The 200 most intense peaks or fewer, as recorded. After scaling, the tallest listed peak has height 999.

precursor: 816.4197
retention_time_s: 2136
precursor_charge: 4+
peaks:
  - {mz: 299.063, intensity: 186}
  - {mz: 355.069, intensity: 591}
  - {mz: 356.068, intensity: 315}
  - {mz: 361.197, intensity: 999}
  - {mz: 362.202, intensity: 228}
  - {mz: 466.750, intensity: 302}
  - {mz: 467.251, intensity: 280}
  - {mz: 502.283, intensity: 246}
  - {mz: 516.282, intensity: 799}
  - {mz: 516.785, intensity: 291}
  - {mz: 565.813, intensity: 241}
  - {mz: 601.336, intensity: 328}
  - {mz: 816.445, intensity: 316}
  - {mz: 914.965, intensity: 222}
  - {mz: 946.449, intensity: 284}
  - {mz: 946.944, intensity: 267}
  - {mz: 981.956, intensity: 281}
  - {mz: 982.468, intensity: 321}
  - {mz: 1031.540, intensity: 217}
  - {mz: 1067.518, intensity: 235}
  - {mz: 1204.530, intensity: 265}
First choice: VGVKHPDQAVVAVAGPIDHGQVHM(+15.99)TNLDWR (low, 60%)
Precursor neutral mass: 3261.650 Da
Fragment assignments: 361.20 y2, 946.45 y16^2, 981.96 y17^2, 466.75 b9^2, 516.28 b10^2, 565.81 b11^2, 601.34 b12^2, 362.20 y2+i, 467.25 b9^2+i, 516.79 b10^2+i, 946.94 y16^2+i

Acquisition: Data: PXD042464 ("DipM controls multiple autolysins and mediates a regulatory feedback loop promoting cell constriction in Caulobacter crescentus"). The material is from Caulobacter vibrioides. Protease for the digest: trypsin. Data were collected with HCD fragmentation on Q Exactive Plus.